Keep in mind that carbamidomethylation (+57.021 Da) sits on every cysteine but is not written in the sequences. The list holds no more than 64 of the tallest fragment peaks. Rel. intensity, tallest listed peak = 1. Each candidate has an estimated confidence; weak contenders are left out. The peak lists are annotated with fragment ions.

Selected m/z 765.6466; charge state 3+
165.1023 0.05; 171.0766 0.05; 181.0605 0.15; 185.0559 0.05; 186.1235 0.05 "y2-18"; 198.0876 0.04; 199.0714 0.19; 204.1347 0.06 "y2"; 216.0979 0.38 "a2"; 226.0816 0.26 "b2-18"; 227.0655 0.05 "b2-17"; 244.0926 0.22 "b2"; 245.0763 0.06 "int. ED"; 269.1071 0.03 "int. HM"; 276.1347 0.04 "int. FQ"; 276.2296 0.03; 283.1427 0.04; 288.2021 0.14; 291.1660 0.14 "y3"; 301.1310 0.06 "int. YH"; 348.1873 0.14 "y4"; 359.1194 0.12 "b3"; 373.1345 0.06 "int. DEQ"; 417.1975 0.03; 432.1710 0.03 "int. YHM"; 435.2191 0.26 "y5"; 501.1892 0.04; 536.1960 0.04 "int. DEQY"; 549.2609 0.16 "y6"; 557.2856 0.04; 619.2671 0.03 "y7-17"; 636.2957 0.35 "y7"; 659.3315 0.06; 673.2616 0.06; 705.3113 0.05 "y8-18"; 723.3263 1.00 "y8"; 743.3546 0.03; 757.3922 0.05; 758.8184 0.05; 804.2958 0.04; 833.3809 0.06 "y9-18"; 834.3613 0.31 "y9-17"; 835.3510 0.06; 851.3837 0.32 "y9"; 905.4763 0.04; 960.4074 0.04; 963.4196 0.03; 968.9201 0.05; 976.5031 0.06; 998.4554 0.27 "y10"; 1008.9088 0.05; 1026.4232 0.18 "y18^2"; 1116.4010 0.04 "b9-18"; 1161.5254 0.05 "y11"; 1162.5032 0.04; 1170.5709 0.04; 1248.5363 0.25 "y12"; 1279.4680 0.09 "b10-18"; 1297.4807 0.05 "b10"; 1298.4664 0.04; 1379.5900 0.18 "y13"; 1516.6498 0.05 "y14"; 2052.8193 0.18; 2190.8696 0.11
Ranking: {"NEDEQYHMSYFQSSNSGSGK": 0.99}
Monoisotopic mass: 2293.9182 Da | Precursor mass error: -0.1 ppm | Protein: Protein DD3-3 (NEMVEDRAFT_v1g237252, A7SGR6) | Residues: 67-86 | Taxon: Nematostella vectensis

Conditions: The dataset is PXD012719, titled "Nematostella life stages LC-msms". Species: Nematostella vectensis. Digestion enzyme: trypsin. Instrument for these spectra: Q Exactive. Multiply charged fragments may be listed at their singly charged m/z, since the data were charge-deconvoluted.